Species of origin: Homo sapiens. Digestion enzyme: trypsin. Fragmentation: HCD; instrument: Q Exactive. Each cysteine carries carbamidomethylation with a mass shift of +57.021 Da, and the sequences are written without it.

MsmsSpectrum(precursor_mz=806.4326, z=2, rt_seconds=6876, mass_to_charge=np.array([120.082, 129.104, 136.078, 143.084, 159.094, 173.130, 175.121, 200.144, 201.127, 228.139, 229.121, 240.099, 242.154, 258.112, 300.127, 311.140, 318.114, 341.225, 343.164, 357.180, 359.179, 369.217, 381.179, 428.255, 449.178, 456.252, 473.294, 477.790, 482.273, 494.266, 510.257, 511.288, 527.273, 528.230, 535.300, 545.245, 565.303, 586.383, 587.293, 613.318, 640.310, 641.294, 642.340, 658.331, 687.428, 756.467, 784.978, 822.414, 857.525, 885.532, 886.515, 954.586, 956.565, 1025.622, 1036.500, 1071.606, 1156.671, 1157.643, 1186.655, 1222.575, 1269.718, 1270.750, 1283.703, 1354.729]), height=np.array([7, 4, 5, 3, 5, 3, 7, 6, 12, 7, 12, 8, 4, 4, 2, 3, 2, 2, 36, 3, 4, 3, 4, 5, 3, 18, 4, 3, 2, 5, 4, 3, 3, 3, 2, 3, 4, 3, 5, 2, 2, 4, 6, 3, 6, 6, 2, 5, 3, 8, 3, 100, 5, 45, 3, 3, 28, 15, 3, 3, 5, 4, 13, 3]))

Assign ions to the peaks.
175.121 y(1), 240.099 b(2)-H2O, 258.112 b(2), 311.140 b(3)-H2O, 456.252 y(4)-NH3, 473.294 y(4), 642.340 y(12)^2, 756.467 y(7), 885.532 y(8), 1071.606 y(10), 1186.655 y(11), 1283.703 y(12), 1354.729 y(13)

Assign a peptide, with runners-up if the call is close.
EQAPDSVEGLLNALR
Reliability: 99%
Runners-up: none in contention
Likely also present: DLNLMAPGLTIQAVR [z=2] - 229.121 b(2), 343.164 b(3), 587.293 b(5), 658.331 b(6), 857.525 y(8), 954.586 y(9), 1025.622 y(10)